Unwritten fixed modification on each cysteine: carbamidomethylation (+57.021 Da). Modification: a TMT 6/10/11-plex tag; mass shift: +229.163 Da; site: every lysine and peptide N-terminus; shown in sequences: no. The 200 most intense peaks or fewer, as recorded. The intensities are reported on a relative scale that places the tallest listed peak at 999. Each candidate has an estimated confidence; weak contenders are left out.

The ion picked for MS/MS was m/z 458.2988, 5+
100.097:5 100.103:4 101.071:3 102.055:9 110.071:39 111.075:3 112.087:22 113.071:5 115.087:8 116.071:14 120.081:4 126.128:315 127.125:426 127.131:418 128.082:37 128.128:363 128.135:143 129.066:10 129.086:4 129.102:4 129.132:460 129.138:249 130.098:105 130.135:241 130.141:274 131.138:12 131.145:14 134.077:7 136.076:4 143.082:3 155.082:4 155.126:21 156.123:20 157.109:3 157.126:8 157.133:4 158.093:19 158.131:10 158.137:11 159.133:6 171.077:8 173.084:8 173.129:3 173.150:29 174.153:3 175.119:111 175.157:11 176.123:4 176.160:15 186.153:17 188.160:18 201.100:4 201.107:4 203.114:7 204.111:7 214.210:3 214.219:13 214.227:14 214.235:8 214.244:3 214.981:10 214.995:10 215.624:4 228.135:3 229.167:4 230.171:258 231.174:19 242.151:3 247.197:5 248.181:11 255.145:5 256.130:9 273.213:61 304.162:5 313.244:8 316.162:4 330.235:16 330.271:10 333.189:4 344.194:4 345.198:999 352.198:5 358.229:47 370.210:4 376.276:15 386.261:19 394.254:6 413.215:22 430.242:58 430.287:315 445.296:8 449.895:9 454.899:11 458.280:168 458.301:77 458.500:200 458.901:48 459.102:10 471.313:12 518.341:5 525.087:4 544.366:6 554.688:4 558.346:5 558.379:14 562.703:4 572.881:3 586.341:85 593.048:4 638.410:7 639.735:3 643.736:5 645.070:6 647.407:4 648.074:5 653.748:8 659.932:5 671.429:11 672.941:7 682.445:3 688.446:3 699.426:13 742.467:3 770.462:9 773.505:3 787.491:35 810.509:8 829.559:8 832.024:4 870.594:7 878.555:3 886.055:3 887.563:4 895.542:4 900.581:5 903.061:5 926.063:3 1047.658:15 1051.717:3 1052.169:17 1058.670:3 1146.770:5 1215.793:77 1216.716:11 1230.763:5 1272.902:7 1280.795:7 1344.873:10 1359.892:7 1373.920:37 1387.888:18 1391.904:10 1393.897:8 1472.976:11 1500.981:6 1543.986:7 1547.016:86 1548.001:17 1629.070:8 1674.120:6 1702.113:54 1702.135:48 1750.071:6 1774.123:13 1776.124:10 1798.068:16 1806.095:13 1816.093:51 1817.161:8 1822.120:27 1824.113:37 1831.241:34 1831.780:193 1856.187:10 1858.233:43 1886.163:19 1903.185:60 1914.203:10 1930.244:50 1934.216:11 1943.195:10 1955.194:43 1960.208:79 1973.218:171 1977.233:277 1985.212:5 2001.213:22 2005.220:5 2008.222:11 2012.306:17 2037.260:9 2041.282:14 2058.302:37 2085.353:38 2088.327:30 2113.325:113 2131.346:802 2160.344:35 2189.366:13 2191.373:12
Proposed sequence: QLDKSKLKPGTR
P(correct): 0.90
Close rivals: none in contention
Mods: only the fixed ones | Calculated monoisotopic mass: 2286.4559 Da | Intensity explained: 45% | Cleavages seen: 10 of 11 | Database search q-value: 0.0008 | Protein's organism: Homo sapiens | Precursor neutral mass: 2286.458 Da | Stretches of unproven order: S5-K6
Labelled peaks:
101.071 immonium Q
112.087 immonium R-NH3
126.128 reporter ion
127.125 reporter ion
127.131 reporter ion
128.128 reporter ion
128.135 reporter ion
129.132 reporter ion
129.138 reporter ion
130.135 reporter ion
130.141 reporter ion
131.138 reporter ion
131.145 reporter ion
157.109 y1-H2O
158.093 y1-NH3
175.119 y1
176.123 y1 iso1
215.624 y4(2+)
230.171 whole tag
231.174 whole tag iso1
316.162 y3-NH3
330.235 a1
333.189 y3
358.229 b1
394.254 y5(2+)
413.215 y4-NH3
430.242 y4
458.301 precursor(5+)
458.500 precursor(5+) iso1
471.313 b2
558.346 a3
586.341 b3
672.941 y8(2+)
900.581 y6
1344.873 y8
1359.892 a6
1387.888 b6
1472.976 a7
1500.981 b7
1702.135 y9
1817.161 y10
1858.233 b8
1930.244 y11
2012.306 b10

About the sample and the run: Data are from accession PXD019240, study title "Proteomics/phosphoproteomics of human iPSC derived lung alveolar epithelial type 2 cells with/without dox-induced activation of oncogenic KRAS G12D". Material from Homo sapiens was analysed. Conditions of this sample: strain: iPSC line with NKX2-1 GFP and SFTPC tdTomato reporters; material: iPSC-derived alveolar epithelial type 2 cells; genotype: doxycycline-inducible KRAS G12D in AAVS1; extract: whole proteome; tmt mix: doxycycline vs vehicle. Enzyme used for proteolysis: trypsin. Which instrument? Q Exactive HF-X. The peak lists were processed by MaxQuant, which moves fragments of known charge to their 1+ m/z.